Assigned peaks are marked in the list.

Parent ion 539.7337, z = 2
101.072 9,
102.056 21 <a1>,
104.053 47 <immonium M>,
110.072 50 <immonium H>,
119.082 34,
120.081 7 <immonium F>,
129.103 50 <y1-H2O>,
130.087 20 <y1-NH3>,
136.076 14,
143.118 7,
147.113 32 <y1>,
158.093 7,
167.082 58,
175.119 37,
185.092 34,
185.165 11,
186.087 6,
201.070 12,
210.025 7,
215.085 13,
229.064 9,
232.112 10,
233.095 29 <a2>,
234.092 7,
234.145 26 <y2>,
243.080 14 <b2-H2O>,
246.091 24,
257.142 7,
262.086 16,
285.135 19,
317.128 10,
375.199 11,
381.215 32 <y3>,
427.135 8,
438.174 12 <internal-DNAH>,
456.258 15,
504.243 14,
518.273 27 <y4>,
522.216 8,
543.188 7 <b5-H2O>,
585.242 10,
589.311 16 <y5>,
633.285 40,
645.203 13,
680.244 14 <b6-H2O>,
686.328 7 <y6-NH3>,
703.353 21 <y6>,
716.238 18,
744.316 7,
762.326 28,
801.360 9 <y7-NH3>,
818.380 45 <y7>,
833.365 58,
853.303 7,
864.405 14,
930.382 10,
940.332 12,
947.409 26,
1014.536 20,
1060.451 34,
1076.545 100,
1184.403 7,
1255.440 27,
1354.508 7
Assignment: EMDNAHFSK
Confidence: 99%
Mods: none | Molecular formula: C45H67N13O16S | Monoisotopic mass: 1077.4549 Da | Precursor error: -1.9 ppm | Share of listed intensity explained: 36% | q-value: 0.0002 | Protein: P25-alpha (Tb04.2H8.1370, D6XFL0) | Taxon: Trypanosoma brucei | Observed mass: 1077.453 Da | Order not fixed by the main ion series: E1-M2

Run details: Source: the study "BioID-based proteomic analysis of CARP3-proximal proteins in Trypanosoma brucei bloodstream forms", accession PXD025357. Taxon: Trypanosoma brucei. Sample details: material: cells; time: bloodstream form. The proteins underwent trypsin digestion. The mass spectrometer was Q Exactive. Multiply charged fragments may be listed at their singly charged m/z, since the data were charge-deconvoluted.